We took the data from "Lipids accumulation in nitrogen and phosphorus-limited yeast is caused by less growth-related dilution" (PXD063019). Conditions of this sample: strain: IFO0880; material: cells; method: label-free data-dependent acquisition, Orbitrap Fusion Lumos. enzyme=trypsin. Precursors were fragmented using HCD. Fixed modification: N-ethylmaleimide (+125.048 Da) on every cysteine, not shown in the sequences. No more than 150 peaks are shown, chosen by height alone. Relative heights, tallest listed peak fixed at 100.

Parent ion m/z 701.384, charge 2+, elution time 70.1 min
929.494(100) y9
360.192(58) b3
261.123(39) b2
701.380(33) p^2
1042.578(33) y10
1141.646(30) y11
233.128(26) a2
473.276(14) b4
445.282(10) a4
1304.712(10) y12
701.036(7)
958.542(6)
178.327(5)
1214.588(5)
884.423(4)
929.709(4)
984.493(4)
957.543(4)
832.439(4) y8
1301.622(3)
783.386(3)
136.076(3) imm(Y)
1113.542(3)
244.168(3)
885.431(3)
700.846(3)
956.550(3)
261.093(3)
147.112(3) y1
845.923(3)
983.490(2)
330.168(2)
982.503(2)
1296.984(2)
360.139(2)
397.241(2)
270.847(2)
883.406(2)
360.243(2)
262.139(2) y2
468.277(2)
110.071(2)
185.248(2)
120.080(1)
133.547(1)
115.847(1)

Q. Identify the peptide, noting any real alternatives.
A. PYVLPSVLAAEDK 99%

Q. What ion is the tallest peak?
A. The ion observed at m/z 929.494 is y9. It represents the last 9 residues (PSVLAAEDK), charge 1+.

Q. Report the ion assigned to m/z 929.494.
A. m/z 929.494 = y9; the last 9 residues (PSVLAAEDK), charge 1+.